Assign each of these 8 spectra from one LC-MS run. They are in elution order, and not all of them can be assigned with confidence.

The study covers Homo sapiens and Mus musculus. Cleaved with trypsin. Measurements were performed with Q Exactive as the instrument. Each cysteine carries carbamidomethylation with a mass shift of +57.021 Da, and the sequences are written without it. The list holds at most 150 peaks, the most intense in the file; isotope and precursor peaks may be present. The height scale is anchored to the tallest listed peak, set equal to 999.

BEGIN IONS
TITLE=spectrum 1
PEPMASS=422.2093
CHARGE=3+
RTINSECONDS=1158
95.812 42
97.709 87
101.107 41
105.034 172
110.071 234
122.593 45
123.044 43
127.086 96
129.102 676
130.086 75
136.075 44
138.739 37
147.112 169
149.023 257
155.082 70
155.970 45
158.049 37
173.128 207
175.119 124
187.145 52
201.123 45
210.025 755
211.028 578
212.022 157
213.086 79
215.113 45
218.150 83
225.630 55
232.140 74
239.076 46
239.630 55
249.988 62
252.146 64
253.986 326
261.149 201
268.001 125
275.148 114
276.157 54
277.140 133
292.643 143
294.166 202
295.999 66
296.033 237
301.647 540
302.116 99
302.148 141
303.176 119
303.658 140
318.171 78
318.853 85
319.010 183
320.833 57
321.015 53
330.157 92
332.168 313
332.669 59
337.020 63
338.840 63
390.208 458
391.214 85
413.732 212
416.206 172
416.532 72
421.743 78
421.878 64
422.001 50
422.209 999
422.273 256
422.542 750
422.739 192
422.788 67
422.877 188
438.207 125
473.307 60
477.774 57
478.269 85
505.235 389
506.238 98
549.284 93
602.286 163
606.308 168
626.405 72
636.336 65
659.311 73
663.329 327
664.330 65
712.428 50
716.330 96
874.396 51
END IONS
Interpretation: HRPSAGGPDSAGR
Certainty: 99%
Close rivals: none
Labelled peaks: precursor+++ = 422.209, precursor+++ isotope = 422.542, y6++ = 301.647, y4 = 390.208, y5 = 505.235, b7 = 663.329, b7++ = 332.168, imm H = 110.071, b2 = 294.166, precursor+++ 2nd isotope = 422.877, precursor-H2O+++ = 416.206, b6 = 606.308, y6 = 602.286, y6-H2O++ = 292.643, y6++ isotope = 302.148, b6++ = 303.658, b2-NH3 = 277.140, b9++ = 438.207, y1 = 175.119, y3 = 303.176, b5++ = 275.148, y5 isotope = 506.238, y8 = 716.330, int GP-CO = 127.086, b5 = 549.284, y7++ = 330.157, y4 isotope = 391.214, int PD = 213.086, y2 = 232.140, y7 = 659.311, precursor-NH3+++ = 416.532, int GP = 155.082, b7 isotope = 664.330, b7++ isotope = 332.669, b4++ = 239.630, b2-H2O = 276.157, y10 = 874.396, y2-NH3 = 215.113

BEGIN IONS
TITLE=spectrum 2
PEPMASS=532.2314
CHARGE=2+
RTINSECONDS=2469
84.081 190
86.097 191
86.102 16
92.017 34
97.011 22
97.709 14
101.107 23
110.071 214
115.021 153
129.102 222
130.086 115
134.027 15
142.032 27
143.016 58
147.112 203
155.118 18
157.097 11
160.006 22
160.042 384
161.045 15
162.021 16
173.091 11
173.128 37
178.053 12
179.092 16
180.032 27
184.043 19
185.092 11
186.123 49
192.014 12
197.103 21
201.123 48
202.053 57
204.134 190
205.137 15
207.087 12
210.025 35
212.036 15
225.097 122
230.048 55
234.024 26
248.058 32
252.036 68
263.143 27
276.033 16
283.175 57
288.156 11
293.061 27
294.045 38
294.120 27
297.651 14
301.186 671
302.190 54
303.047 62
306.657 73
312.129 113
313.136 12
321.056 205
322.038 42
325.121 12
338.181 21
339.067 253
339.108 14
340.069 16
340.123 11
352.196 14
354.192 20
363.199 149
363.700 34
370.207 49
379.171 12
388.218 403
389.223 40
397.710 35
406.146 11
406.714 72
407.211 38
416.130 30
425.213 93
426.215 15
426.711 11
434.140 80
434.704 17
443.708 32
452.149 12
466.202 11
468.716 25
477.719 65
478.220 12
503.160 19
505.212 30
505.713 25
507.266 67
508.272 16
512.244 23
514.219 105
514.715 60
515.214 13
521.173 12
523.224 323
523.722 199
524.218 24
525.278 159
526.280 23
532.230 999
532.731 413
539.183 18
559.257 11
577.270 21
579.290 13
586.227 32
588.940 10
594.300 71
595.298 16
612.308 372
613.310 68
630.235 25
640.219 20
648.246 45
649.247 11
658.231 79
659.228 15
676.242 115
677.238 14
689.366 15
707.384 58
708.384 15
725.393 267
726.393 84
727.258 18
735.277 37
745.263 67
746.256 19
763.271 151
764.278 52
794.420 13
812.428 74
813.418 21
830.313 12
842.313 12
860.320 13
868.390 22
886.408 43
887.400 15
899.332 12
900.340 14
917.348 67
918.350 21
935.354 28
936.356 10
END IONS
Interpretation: (ac)-M(ox)NCLEGPGK
Certainty: 80%
Close rivals: none
Labelled peaks: precursor++ = 532.230, y3 = 301.186, precursor++ isotope = 532.731, precursor-H2O++ = 523.224, y1-H2O = 129.102, y1 = 147.112, precursor-H2O++ isotope = 523.722, imm L/I = 86.097, y2 = 204.134, imm K-NH3 = 84.081, b6 = 763.271, y1-NH3 = 130.086, b8 = 917.348, b6-H2O = 745.263, y3-H2O = 283.175, y3 isotope = 302.190, b6 isotope = 764.278, y2-H2O = 186.123, a6 = 735.277, imm K = 101.107, b8 isotope = 918.350, y2 isotope = 205.137, b7 = 860.320, b8-H2O = 899.332, b7-H2O = 842.313

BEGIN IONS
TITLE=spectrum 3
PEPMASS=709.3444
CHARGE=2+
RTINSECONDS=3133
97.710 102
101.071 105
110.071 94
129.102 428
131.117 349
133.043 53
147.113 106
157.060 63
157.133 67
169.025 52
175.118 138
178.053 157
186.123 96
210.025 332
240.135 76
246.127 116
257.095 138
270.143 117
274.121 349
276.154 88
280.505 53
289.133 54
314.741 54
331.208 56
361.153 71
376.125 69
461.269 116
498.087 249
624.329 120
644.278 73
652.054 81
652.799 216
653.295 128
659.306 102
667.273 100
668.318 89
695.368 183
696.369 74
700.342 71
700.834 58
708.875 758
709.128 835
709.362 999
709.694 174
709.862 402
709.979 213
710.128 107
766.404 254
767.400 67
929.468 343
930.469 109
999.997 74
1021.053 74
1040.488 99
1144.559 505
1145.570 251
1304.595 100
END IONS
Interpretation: ICSQYAAYGKEK
Certainty: 99%
Close rivals: none
Labelled peaks: y10 = 1144.559, y1-H2O = 129.102, b2 = 274.121, y8 = 929.468, y7 = 766.404, y10 isotope = 1145.570, y11++ = 652.799, y6 = 695.368, y11++ isotope = 653.295, y5 = 624.329, y4 = 461.269, a2 = 246.127, y8 isotope = 930.469, y1 = 147.113, imm Q = 101.071, y11 = 1304.595, y9-NH3 = 1040.488, int GK = 186.123, y2 = 276.154, y6 isotope = 696.369, y11-NH3++ = 644.278, precursor-H2O++ = 700.342, b3 = 361.153, int CSQ = 376.125, precursor-NH3++ = 700.834, imm C(cam) = 133.043

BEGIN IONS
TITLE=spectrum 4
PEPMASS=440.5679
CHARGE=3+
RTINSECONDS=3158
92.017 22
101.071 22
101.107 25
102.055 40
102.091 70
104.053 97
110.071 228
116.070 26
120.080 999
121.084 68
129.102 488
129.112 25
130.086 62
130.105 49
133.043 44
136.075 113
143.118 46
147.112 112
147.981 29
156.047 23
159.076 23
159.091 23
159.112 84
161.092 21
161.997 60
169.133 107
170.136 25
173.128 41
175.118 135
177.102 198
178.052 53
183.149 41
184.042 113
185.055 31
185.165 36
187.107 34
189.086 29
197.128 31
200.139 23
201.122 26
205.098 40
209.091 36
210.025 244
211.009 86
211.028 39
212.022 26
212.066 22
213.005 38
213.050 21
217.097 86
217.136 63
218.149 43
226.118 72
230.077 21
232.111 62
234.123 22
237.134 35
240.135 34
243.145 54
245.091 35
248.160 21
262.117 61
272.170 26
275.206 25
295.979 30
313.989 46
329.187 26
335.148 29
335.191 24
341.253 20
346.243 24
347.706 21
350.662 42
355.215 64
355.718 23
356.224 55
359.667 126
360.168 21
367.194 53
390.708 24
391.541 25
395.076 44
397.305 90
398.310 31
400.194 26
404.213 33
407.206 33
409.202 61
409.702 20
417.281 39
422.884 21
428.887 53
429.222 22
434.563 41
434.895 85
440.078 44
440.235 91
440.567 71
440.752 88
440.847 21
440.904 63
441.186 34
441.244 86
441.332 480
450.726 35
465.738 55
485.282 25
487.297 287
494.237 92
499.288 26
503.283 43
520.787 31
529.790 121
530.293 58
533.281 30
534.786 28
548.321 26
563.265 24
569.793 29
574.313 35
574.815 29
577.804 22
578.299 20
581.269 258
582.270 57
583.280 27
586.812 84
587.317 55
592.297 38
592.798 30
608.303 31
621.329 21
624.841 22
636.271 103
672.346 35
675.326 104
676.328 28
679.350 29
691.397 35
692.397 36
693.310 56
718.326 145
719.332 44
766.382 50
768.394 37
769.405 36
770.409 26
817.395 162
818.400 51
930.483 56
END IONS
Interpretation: FNKIVHSSMTR
Certainty: 99%
Close rivals: none
Labelled peaks: imm F = 120.080, y5 = 581.269, imm H = 110.071, y7 = 817.395, y6 = 718.326, y1 = 175.118, y6++ = 359.667, y9++ = 529.790, imm M = 104.053, y4 = 494.237, precursor-NH3+++ = 434.895, y10++ = 586.812, precursor+++ = 440.567, imm F isotope = 121.084, precursor+++ isotope = 440.904, y7++ = 409.202, b2 = 262.117, y9++ isotope = 530.293, y5 isotope = 582.270, y8 = 930.483, y10++ isotope = 587.317, y8++ = 465.738, b4-H2O++ = 243.145, y7 isotope = 818.400, y6 isotope = 719.332, y6-H2O++ = 350.662, precursor-H2O+++ = 434.563, b2-NH3 = 245.091, int VH = 237.134, y3 = 407.206, y9-H2O++ = 520.787, y7-H2O++ = 400.194, b4-H2O = 485.282, imm K = 101.107, imm R = 129.112, y10+++ = 391.541, a2 = 234.123, y10-H2O++ = 577.804, y6++ isotope = 360.168, y7++ isotope = 409.702, int KIV = 341.253

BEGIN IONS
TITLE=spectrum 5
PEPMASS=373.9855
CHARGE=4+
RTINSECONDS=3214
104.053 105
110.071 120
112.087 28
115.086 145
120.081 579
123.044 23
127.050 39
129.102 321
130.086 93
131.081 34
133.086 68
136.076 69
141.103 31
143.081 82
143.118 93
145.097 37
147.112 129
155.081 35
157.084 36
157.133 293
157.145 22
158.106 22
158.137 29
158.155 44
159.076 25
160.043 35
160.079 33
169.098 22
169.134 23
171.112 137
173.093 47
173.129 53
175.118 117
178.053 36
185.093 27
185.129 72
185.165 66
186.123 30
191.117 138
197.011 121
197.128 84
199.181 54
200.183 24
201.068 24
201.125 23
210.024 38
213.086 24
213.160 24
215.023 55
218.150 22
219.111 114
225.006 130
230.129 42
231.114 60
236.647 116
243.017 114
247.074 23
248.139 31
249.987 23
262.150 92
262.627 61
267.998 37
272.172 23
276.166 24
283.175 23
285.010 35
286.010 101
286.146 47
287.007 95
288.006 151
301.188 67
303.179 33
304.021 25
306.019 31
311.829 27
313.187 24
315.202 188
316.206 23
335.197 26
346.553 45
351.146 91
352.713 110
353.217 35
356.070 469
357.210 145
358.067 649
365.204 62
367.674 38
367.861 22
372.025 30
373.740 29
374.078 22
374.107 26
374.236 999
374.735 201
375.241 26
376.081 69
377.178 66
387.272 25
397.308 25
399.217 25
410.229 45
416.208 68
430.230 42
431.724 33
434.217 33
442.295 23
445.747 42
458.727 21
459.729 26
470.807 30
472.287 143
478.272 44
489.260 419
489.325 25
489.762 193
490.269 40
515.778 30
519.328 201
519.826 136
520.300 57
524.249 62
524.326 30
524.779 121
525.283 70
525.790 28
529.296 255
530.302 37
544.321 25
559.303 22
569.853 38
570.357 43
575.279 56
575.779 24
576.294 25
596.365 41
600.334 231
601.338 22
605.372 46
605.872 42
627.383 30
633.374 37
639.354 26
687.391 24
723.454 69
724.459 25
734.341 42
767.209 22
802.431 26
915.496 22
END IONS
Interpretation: ALVATPGKKGAAIPAK
Certainty: 90%
Close rivals: none
Labelled peaks: y1-H2O = 129.102, a2 = 157.133, y11++ = 519.328, y3 = 315.202, y11++ isotope = 519.826, y1 = 147.112, y1-NH3 = 130.086, b2 = 185.129, y13++ = 605.372, y11+++ = 346.553, y6 = 570.357, y13++ isotope = 605.872, y13-H2O++ = 596.365, y12++ = 569.853, y7 = 627.383, y10++ = 470.807, b12-H2O++ = 524.326, a2 isotope = 158.137, y3 isotope = 316.206, y2-NH3 = 201.125, y9++ = 442.295, y2 = 218.150, y3++ = 158.106

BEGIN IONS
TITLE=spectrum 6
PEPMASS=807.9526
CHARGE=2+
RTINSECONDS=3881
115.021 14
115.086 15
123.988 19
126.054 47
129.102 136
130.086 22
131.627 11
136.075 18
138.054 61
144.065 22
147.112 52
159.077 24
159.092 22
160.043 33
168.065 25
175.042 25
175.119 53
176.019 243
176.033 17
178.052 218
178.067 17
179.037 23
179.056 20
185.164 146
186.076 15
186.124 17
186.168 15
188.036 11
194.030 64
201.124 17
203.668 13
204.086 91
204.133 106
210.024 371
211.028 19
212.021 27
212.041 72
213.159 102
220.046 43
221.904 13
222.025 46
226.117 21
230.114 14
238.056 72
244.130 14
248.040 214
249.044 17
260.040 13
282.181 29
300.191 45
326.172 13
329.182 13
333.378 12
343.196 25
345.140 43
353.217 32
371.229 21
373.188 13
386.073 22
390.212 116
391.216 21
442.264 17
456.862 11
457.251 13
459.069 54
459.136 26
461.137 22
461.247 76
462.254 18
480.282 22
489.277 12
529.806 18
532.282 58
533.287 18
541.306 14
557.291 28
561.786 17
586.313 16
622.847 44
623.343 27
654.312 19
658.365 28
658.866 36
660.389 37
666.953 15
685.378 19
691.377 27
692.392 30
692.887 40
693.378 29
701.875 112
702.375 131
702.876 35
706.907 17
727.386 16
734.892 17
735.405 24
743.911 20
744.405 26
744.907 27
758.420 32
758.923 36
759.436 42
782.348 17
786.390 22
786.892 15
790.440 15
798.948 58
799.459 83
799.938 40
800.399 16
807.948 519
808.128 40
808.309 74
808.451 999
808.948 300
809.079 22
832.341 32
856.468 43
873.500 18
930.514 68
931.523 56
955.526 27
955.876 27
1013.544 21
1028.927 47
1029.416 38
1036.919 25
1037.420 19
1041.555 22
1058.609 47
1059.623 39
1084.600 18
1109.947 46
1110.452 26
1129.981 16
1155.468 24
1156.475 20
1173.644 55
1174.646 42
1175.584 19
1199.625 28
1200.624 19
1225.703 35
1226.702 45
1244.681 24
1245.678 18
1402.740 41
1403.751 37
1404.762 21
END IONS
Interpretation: VLSAADKGNVKAAWGK
Certainty: 99%
Close rivals: none
Labelled peaks: precursor++ isotope = 808.451, precursor++ = 807.948, precursor++ 2nd isotope = 808.948, a2 = 185.164, y1-H2O = 129.102, y14++ isotope = 702.375, y3 = 390.212, y14++ = 701.875, y2 = 204.133, b2 = 213.159, y4 = 461.247, y9 = 930.514, y5 = 532.282, precursor-H2O++ = 798.948, y9 isotope = 931.523, y11 = 1173.644, y1 = 147.112, y10 = 1058.609, b3 = 300.191, b13 isotope = 1226.702, y12++ = 622.847, int SAAD = 345.140, b9 = 856.468, y7 = 759.436, y11 isotope = 1174.646, y14 = 1402.740, y14 isotope = 1403.751, y6 = 660.389, y13++ isotope = 658.866, y15++ isotope = 758.923, b13 = 1225.703, y14++ 2nd isotope = 702.876, b4-H2O = 353.217, y15++ = 758.420, b3-H2O = 282.181, y13++ = 658.365, b6 = 557.291, y12++ isotope = 623.343, b10 = 955.526, int LSAA = 343.196, y12 = 1244.681, y1-NH3 = 130.086, imm W = 159.092, b4 = 371.229, y14 2nd isotope = 1404.762, y3 isotope = 391.216, b7 = 685.378, y4 isotope = 462.254, y5 isotope = 533.287, y10++ = 529.806, y12 isotope = 1245.678, y8 = 873.500, b5 = 442.264, y2-H2O = 186.124, b15++ = 734.892, a2 isotope = 186.168, int SAA = 230.114, y3-NH3 = 373.188, y9-NH3++ = 457.251

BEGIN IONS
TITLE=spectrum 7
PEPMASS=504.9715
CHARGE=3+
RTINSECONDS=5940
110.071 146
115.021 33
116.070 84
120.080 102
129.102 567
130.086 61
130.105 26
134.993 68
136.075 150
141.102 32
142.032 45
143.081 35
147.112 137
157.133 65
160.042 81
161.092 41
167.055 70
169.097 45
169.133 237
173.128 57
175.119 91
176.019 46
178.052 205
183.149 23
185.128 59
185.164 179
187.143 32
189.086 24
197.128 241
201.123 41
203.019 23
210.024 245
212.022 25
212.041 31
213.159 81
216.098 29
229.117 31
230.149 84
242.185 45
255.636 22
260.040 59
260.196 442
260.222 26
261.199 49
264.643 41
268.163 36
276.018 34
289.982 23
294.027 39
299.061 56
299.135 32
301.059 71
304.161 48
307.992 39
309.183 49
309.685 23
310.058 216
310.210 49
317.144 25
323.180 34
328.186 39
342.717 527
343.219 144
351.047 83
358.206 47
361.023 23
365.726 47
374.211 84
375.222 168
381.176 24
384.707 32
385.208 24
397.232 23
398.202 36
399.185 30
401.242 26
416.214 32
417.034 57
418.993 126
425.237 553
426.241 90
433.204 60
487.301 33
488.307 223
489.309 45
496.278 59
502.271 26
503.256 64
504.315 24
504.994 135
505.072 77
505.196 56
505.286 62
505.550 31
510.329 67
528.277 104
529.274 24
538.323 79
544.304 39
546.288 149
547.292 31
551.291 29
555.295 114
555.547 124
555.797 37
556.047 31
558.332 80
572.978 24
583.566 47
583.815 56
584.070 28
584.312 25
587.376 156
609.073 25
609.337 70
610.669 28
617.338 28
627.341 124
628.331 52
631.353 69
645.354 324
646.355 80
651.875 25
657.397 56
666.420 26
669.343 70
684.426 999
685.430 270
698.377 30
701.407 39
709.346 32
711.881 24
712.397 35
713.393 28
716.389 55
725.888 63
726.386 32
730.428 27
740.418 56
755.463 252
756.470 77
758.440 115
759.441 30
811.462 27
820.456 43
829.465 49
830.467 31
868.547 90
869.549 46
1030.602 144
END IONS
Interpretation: TKQSTVLAPVIDLK
Certainty: 99%
Close rivals: none
Labelled peaks: y6 = 684.426, y1-H2O = 129.102, int PVID = 425.237, y6++ = 342.717, y2 = 260.196, b6 = 645.354, y6 isotope = 685.430, y7 = 755.463, y4 = 488.307, y3 = 375.222, y5 = 587.376, b5 = 546.288, y6++ isotope = 343.219, y1 = 147.112, b6-H2O = 627.341, b7 = 758.440, b5-H2O = 528.277, y8 = 868.547, int PVID isotope = 426.241, b2 = 230.149, b6 isotope = 646.355, int PVIDL = 538.323, y7 isotope = 756.470, y1-NH3 = 130.086, b6-NH3 = 628.331, y2 isotope = 261.199, int PVI = 310.210, b3 = 358.206, y8 isotope = 869.549, y4 isotope = 489.309, y2-H2O = 242.185, b5-H2O++ = 264.643, int VID = 328.186, int APV = 268.163, b6++ = 323.180, int QST-H2O = 299.135, int QSTV = 416.214, b5 isotope = 547.292, b7 isotope = 759.441, b8-H2O = 811.462, y1-H2O isotope = 130.105, y6-H2O = 666.420, int QST = 317.144
Looks chimeric with: IVGSKPLYVALAQR/3 at m/z 505.64, with y1 = 175.119, b2 = 213.159, y3 = 374.211, y4 = 487.301, y5 = 558.332, y6 = 657.397, y9 = 1030.602

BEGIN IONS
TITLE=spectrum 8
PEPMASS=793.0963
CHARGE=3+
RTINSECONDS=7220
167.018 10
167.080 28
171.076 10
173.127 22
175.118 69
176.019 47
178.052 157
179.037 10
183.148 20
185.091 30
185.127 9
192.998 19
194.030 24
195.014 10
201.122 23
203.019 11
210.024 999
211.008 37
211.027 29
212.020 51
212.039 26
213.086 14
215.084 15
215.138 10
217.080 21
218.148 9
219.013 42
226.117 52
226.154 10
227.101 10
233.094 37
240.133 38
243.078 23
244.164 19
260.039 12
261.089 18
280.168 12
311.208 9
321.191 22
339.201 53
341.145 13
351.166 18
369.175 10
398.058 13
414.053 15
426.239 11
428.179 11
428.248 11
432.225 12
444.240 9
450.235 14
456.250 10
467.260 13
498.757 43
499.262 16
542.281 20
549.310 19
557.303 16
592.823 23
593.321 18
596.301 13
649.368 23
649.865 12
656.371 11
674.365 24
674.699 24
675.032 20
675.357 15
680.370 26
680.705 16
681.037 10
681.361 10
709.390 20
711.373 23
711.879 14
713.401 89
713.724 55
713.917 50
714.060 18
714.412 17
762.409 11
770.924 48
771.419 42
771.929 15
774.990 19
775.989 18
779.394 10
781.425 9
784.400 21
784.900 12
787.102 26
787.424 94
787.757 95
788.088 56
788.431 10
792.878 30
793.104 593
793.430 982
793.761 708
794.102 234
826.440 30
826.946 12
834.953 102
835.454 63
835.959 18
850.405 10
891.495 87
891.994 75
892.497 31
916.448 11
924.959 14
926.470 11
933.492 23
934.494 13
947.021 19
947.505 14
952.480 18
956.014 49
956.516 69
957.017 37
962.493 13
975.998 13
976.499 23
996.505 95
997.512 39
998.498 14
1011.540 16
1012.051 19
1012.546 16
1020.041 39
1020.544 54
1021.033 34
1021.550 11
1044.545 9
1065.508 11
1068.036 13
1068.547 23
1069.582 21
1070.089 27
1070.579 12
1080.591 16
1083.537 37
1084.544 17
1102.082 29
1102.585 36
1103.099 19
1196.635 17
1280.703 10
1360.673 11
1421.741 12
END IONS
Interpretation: (pyro)-QKVQELQDKLSPLAQELRDR
Certainty: 99%
Close rivals: none
Labelled peaks: y14++ = 834.953, precursor-NH3+++ isotope = 787.757, precursor-NH3+++ = 787.424, y12++ = 713.401, y15++ = 891.495, y15++ isotope = 891.994, y1 = 175.118, y16++ isotope = 956.516, y14++ isotope = 835.454, precursor-NH3+++ 2nd isotope = 788.088, y17++ isotope = 1020.544, b3 = 339.201, y16++ = 956.014, y13++ = 770.924, y13++ isotope = 771.419, y17++ = 1020.041, b2 = 240.133, y16++ 2nd isotope = 957.017, b19++ isotope = 1102.585, y15++ 2nd isotope = 892.497, y14-NH3++ = 826.440, b19++ = 1102.082, y18++ isotope = 1070.089, precursor-H2O+++ = 787.102, b12-H2O++ = 680.370, y10++ = 592.823, y11++ = 649.368, b3-H2O = 321.191, y18++ = 1069.582, b6 = 709.390, y16-H2O++ = 947.021, y9++ = 549.310, y17-NH3++ isotope = 1012.051, b8 = 952.480, y14++ 2nd isotope = 835.959, y10++ isotope = 593.321, y17-NH3++ = 1011.540, y17-NH3++ 2nd isotope = 1012.546, y9-NH3 = 1080.591, b4-NH3 = 450.235, y16-NH3++ = 947.505, b4 = 467.260, b5 = 596.301, y14-NH3++ isotope = 826.946, y11++ isotope = 649.865, y4++ = 280.168, y13-NH3++ = 762.409, b11 = 1280.703, a3 = 311.208, y7++ = 444.240, b14++ = 781.425